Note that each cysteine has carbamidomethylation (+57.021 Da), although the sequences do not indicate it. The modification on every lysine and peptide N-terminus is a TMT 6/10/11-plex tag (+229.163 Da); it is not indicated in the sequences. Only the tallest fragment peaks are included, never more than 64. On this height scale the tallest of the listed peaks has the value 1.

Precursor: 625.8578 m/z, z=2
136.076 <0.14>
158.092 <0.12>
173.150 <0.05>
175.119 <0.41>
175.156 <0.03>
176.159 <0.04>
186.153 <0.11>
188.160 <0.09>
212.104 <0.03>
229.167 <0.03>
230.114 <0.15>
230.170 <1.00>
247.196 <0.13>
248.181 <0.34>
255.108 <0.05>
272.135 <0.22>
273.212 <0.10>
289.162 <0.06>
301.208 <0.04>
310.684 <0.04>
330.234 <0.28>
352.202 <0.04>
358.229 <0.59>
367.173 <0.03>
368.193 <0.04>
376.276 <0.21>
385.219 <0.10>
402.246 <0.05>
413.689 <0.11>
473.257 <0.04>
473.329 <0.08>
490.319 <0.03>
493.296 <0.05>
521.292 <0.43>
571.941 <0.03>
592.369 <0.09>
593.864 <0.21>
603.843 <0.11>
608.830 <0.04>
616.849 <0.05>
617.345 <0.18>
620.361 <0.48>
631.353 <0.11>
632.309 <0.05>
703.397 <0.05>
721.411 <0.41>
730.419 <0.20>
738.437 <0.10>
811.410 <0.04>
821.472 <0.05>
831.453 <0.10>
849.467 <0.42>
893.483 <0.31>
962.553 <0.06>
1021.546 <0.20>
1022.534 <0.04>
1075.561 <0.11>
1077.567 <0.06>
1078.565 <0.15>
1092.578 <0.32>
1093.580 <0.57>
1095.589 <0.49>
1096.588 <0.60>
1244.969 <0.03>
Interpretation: QYVTQINR
Probability correct: 0.99
Other contenders: none close
Modified residues: only the fixed ones
Precursor error: +2.3 ppm
Explained intensity: 56%
Bond coverage: 7 of 7
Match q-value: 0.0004
Source protein: Phosphatidylinositol 3,4,5-trisphosphate-dependent Rac exchanger 1 protein (PREX1, Q8TCU6)
Species: Homo sapiens
Neutral mass: 1249.701 Da
Peak annotations: 230.170 is cleaved tag; 358.229 is b1+; 620.361 is b3+; 521.292 is b2+; 849.467 is b5+; 175.119 is y1+; 721.411 is b4+; 893.483 is y7+; 330.234 is a1+; 272.135 is y2-NH3+; 730.419 is y6+; 617.345 is prec-NH3++; 230.114 is int TQ; 136.076 is Imm-Y; 158.092 is y1-NH3+; 631.353 is y5+; 385.219 is y3-NH3+; 831.453 is b5-H2O+; 592.369 is a3+; 289.162 is y2+; 962.553 is b6+; 493.296 is a2+; 402.246 is y3+; 703.397 is b4-H2O+; 821.472 is a5+; 616.849 is prec-H2O++; 212.104 is int TQ-H2O

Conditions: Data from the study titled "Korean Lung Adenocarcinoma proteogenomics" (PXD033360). Sample species: Homo sapiens. The sample: material: lung tissue; clinical group: never-smoker lung adenocarcinoma without EGFR or ALK alteration; extract: tryptic peptides, high-pH reversed-phase fraction, global proteome; fraction: 18. Digestion of the proteins employed trypsin. Acquisition: HCD on Q Exactive.